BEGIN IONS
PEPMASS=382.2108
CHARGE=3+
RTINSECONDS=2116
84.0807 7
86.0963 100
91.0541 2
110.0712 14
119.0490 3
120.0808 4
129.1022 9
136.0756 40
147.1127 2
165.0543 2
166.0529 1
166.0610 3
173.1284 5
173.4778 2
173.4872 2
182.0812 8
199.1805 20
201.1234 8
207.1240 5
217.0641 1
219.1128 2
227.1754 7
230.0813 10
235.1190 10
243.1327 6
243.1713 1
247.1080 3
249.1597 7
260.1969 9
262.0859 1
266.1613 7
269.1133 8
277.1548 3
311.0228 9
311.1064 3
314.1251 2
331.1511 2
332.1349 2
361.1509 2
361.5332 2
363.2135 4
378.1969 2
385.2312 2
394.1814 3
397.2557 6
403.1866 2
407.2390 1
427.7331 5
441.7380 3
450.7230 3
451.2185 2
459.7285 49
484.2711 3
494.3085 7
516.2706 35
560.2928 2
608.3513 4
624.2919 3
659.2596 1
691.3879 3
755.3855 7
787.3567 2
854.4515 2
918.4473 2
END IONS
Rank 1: ILYM[Oxidation]NPHKI
Chance of being right: 99%
Chemical formula: C53H85N13O13S; Theoretical neutral mass: 1143.6111 Da; Error: -0.4 ppm; Cleavages seen: 7 of 8; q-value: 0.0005; From protein: ATP-dependent RNA helicase DHX29 (DHX29, Q7Z478); Location: 837-845; Protein's organism: Homo sapiens
Identified fragments: 260.1969 (y2), 397.2557 (y3), 494.3085 (y4), 608.3513 (y5), 755.3855 (y6), 378.1969 (y6(2+)), 918.4473 (y7), 459.7285 (y7(2+)), 516.2706 (y8(2+)), 227.1754 (b2), 243.1713 (y2-17), 691.3879 (y6-64), 854.4515 (y7-64), 451.2185 (y7-17(2+)), 484.2711 (y8-64(2+)), 199.1805 (a2), 207.1240 (int. PH-28), 235.1190 (int. PH), 249.1597 (int. LY-28), 262.0859 (int. M[Oxidation]N), 266.1613 (int. HK), 277.1548 (int. LY), 311.1064 (int. YM[Oxidation]), 363.2135 (int. PHK), 84.0807 (K-17 immonium), 86.0963 (L/I immonium), 110.0712 (H immonium), 136.0756 (Y immonium)

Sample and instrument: Origin (species): Homo sapiens. Conditions of this sample: run type: fraction series; strain: SK-N-MC expressing HLA-A*02:01; material: cells; health: Ewing sarcoma; treatment: interferon gamma; dose: 100 IU/mL; time: 24 h; extract: HLA class I peptides (bb7.2 immunoprecipitation); fraction: 10. Was there a digestion step? No, the peptides were measured without protease treatment. Recorded with HCD fragmentation (instrument: Orbitrap Fusion).